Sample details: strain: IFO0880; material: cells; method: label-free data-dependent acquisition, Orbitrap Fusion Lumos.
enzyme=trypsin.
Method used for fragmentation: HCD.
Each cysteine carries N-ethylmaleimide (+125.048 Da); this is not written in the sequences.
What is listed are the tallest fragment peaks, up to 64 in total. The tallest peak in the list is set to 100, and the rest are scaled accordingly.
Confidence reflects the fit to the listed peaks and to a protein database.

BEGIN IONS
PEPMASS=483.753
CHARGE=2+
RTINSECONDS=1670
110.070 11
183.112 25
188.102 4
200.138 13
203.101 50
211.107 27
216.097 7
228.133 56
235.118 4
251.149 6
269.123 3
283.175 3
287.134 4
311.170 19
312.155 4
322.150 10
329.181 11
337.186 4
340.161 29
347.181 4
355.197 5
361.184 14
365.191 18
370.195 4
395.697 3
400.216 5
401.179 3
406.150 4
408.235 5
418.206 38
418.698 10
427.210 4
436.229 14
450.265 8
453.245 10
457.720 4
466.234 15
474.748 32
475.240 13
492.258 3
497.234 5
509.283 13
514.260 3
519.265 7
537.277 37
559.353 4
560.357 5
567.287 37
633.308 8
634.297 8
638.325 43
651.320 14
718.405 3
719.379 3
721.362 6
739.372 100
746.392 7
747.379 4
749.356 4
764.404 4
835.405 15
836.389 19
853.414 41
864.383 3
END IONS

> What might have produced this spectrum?
#1 LNTANIHPS (99%)

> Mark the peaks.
[(739.372, "y7"), (228.133, "b2"), (203.101, "y2"), (638.325, "y6"), (853.414, "y8"), (418.206, "y8-H2O 2+"), (567.287, "y5"), (474.748, "precursor-H2O 2+"), (340.161, "y3"), (211.107, "b2-NH3"), (311.170, "b3-H2O"), (836.389, "y8-NH3"), (365.191, "int NIH"), (835.405, "y8-H2O"), (436.229, "int ANIH"), (361.184, "y7-H2O 2+"), (475.240, "precursor-NH3 2+"), (200.138, "a2"), (110.070, "imm(H)"), (329.181, "b3"), (453.245, "y4"), (418.698, "y8-NH3 2+"), (322.150, "y3-H2O"), (216.097, "int NT"), (746.392, "b7-H2O"), (721.362, "y7-H2O"), (251.149, "int IH"), (400.216, "b4"), (497.234, "b5-NH3"), (235.118, "int HP"), (747.379, "b7-NH3"), (287.134, "int NTA"), (764.404, "b7"), (312.155, "b3-NH3"), (188.102, "int NT-CO"), (427.210, "y8 2+"), (401.179, "int NTAN"), (514.260, "b5"), (269.123, "int NTA-H2O")]

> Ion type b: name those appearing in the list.
b2, b3, b4, b5 and b7.

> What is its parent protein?
Translation initiation factor eIF2B subunit delta (Rt10032_c02g0734, A0A511K8P9, Rhodotorula toruloides), residues 171 to 179 (not unique: other genes encoding it, 3).

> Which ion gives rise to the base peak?
Identity of m/z 739.372: y7 - the last 7 residues (TANIHPS), charge 1+.

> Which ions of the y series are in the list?
y2, y3, y4, y5, y6, y7 and y8.